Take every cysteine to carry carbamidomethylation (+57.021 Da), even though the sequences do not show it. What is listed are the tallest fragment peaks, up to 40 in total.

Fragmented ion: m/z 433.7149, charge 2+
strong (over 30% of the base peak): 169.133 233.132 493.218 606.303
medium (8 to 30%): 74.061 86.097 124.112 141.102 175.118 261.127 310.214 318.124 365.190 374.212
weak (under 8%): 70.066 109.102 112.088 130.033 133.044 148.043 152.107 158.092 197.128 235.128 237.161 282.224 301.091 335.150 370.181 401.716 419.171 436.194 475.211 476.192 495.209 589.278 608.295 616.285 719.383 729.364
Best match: M[Oxidation]ILGTCR - 0.99
Molecular formula: C34H63N11O11S2
Calculated mass: 865.4150 Da
Precursor error: +0.3 ppm
Explained intensity: 68%
Backbone bonds with an ion: 6 of 6
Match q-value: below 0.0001
Protein: Large ribosomal subunit protein uL2 (rplB, Q97SV2)
Location: 183-189
Organism: Streptococcus pneumoniae
Stretches of unproven order: none
Fragment ions: {"Imm-T": 74.061, "Imm-L/I": 86.097, "Imm-R-NH3": 112.088, "Imm-C(cam)": 133.044, "y1-NH3+": 158.092, "y1+": 175.118, "b2-CH4SO+": 197.128, "a2+": 233.132, "b2+": 261.127, "b3-CH4SO+": 310.214, "y2-NH3+": 318.124, "y2+": 335.150, "b3+": 374.212, "prec-CH4SO++": 401.716, "y3-NH3+": 419.171, "y3+": 436.194, "y4-H2O+": 475.211, "y4-NH3+": 476.192, "y4+": 493.218, "y5-NH3+": 589.278, "y5+": 606.303, "y6+": 719.383}

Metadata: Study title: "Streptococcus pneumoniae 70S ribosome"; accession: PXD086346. Sample source (organism): Streptococcus pneumoniae TIGR4. Sample details: strain: TIGR4; material: purified 70S ribosome; genotype: wild type; extract: in-gel trypsin digest, three gel slices. Enzymatic digestion was performed using trypsin. MS instrument: Q Exactive HF.